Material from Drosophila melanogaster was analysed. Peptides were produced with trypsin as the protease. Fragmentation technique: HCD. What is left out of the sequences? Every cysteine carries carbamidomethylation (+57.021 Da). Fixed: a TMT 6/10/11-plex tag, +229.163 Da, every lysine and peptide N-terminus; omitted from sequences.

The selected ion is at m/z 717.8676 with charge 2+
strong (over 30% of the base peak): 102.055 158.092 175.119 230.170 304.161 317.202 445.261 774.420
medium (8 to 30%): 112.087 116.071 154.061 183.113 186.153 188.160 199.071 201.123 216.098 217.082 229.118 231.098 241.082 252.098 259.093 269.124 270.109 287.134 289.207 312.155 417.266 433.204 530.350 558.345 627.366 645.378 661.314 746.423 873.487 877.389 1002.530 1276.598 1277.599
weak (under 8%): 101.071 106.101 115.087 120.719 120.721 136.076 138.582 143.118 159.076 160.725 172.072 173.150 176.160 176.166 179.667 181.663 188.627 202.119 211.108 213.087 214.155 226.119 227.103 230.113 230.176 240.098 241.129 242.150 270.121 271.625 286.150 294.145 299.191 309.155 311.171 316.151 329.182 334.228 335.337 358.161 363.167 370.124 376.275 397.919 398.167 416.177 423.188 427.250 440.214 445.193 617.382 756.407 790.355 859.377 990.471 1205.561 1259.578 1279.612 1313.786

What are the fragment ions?
- 175.119: y1
- 304.161: y2
- 433.204: y3
- 661.314: y5
- 790.355: y6
- 877.389: y7
- 990.471: y8
- 317.202: b1
- 445.261: b2
- 558.345: b3
- 645.378: b4
- 774.420: b5
- 873.487: b6
- 1002.530: b7
- 158.092: y1-NH3
- 286.150: y2-H2O
- 287.134: y2-NH3
- 416.177: y3-NH3
- 859.377: y7-H2O
- 427.250: b2-H2O
- 627.366: b4-H2O
- 756.407: b5-H2O
- 289.207: a1
- 417.266: a2
- 530.350: a3
- 617.382: a4
- 746.423: a5
- 183.113: int. LS-H2O
- 199.071: int. SE-H2O
- 201.123: int. LS
- 211.108: int. EV-H2O
- 214.155: int. QL-CO
- 217.082: int. SE
- 229.118: int. EV
- 231.098: int. EE-CO
- 241.082: int. EE-H2O
- 242.150: int. QL
- 259.093: int. EE
- 311.171: int. QLS-H2O
- 316.151: int. SEV
- 329.182: int. QLS
- 358.161: int. EVE
- 445.193: int. SEVE
- 101.071: immonium Q
- 102.055: immonium E
- 112.087: immonium R-NH3
- 230.170: tag ion

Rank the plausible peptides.
#1 SQLSEVEEER	confident

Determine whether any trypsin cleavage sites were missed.
Zero missed sites.

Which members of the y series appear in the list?
y1, y2, y3, y5, y6, y7 and y8.

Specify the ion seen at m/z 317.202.
The annotation at m/z 317.202 is b1, which stands for the first residue (S), charge 1+.

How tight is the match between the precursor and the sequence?
Computed m/z 717.8673, giving +0.4 ppm error.